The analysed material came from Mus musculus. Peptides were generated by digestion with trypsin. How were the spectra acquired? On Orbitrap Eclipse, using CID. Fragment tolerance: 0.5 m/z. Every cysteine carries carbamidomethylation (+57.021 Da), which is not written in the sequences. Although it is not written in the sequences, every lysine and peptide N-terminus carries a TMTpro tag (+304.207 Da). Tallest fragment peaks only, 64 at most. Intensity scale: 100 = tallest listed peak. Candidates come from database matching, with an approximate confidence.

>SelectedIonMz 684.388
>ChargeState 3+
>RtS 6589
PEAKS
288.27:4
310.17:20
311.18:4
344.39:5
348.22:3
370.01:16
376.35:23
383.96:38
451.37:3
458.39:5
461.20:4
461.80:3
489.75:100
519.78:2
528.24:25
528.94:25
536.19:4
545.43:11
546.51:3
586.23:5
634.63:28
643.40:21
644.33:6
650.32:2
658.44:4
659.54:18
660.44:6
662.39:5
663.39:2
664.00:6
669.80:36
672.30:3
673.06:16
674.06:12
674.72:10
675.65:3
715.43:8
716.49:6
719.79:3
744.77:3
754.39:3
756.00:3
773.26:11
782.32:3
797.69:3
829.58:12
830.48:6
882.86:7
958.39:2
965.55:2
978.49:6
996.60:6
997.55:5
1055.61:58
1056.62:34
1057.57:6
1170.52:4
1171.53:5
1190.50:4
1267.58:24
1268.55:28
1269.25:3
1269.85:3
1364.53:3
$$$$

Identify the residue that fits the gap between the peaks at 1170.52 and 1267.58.
That is a gap of 97.06, so it matches proline (P) (residue mass 97.05).

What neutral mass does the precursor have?
With 1.00728 as the proton mass, (m/z − 1.00728) × 3 = 2050.142 Da.

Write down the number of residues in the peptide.
A total of 17 residues.

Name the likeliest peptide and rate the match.
ALPTPPDPENGLSGILR, 0.99

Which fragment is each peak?
288.27 -> y2, 458.39 -> y4, 545.43 -> y5, 658.44 -> y6, 715.43 -> y7, 829.58 -> y8, 1055.61 -> y10, 528.24 -> y10++, 1170.52 -> y11, 1267.58 -> y12, 634.63 -> y12++, 376.35 -> b1, 996.60 -> b7, 797.69 -> b13++, 348.22 -> a1, 659.54 -> a4, 546.51 -> y5 M+1, 830.48 -> y8 M+1, 1056.62 -> y10 M+1

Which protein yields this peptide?
MAGUK p55 subfamily member 4 (Mpp4, Q6P7F1), residues 16 to 32.

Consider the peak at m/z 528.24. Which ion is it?
The ion observed at m/z 528.24 is y10++. It represents the last 10 residues (PENGLSGILR), charge 2+.

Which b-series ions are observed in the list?
b1, b7 and b13.

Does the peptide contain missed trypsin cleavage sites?
None were missed.